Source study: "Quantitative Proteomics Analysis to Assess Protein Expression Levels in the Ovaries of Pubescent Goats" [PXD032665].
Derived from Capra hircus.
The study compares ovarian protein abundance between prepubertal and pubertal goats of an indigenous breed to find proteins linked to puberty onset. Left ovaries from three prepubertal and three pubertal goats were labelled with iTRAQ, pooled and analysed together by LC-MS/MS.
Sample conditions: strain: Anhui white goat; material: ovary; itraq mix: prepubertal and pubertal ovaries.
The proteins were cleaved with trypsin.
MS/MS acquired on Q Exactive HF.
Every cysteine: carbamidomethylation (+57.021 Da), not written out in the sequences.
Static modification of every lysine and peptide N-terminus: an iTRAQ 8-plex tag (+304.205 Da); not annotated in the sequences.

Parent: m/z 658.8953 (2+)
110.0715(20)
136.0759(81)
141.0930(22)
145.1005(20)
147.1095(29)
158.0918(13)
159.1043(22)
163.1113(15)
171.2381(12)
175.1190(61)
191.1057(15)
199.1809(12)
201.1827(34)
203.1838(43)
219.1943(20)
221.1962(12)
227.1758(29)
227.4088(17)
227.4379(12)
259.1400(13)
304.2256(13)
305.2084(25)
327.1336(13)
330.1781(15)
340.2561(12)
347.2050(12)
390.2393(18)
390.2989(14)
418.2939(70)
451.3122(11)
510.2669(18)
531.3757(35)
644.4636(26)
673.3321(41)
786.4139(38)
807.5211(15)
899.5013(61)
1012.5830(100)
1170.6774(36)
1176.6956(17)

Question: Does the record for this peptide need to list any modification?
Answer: No, nothing to report.

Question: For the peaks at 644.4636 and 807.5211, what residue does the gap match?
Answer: Difference 163.0575, in line with tyrosine (Y) (residue mass 163.0633).

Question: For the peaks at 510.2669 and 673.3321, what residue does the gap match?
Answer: With a residue mass of 163.0633, tyrosine (Y) matches the gap of 163.0652.

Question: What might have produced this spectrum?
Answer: LLIYYATR 0.99

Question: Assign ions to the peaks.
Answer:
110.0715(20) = ?
136.0759(81) = imm. Y
141.0930(22) = ?
145.1005(20) = ?
147.1095(29) = ?
158.0918(13) = y1-NH3
159.1043(22) = ?
163.1113(15) = ?
171.2381(12) = ?
175.1190(61) = y1
191.1057(15) = ?
199.1809(12) = internal LI-CO
201.1827(34) = ?
203.1838(43) = ?
219.1943(20) = ?
221.1962(12) = ?
227.1758(29) = internal LI
227.4088(17) = ?
227.4379(12) = ?
259.1400(13) = y2-NH3
304.2256(13) = ?
305.2084(25) = ?
327.1336(13) = internal YY
330.1781(15) = y3-NH3
340.2561(12) = ?
347.2050(12) = y3
390.2393(18) = internal LIY
390.2989(14) = a1
418.2939(70) = b1
451.3122(11) = ?
510.2669(18) = y4
531.3757(35) = b2
644.4636(26) = b3
673.3321(41) = y5
786.4139(38) = y6
807.5211(15) = b4
899.5013(61) = y7
1012.5830(100) = ?
1170.6774(36) = ?
1176.6956(17) = ?

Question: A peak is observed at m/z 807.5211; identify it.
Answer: The ion b4 gives the peak at m/z 807.5211; it corresponds to the first 4 residues (LLIY), charge 1+.